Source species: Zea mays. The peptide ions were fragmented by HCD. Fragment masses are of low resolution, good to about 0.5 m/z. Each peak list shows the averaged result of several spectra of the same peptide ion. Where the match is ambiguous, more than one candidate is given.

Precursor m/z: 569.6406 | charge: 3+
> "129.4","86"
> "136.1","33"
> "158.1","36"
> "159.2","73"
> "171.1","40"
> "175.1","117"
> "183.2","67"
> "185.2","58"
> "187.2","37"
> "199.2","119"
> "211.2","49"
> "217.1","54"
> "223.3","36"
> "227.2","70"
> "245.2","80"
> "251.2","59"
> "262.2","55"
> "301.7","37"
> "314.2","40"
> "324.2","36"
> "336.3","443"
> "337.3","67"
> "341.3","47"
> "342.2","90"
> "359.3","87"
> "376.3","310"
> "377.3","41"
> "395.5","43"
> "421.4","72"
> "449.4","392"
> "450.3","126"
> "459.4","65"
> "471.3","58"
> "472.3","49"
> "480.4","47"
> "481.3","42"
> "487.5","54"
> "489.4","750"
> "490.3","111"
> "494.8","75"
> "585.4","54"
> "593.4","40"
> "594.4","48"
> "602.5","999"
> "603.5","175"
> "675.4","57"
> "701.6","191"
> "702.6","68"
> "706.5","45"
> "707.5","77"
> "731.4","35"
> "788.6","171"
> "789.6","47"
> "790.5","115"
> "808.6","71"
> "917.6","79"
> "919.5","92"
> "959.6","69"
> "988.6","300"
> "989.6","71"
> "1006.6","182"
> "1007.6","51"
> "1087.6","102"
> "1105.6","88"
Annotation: 171.1: a2, 175.1: y1, 199.2: b2, 262.2: y2, 301.7: y5^2, 336.3: b3, 359.3: y3-17, 376.3: y3, 377.3: y3 iso1, 421.4: a4, 449.4: b4, 450.3: b4 iso1, 459.4: y8^2, 471.3: y4-18, 489.4: y4, 490.3: y4 iso1, 494.8: b9-18^2, 585.4: y5-17, 602.5: y5, 603.5: y5 iso1, 675.4: b6, 701.6: y6, 702.6: y6 iso1, 788.6: y7, 789.6: y7 iso1, 790.5: b7, 917.6: y8, 919.5: b8, 988.6: b9-18, 989.6: b9-18 iso1, 1006.6: b9, 1007.6: b9 iso1, 1087.6: b10-18, 1105.6: b10
Candidate: VVHIPEDESVLLNSR, firm, 99%
Elemental formula: C74H123N21O25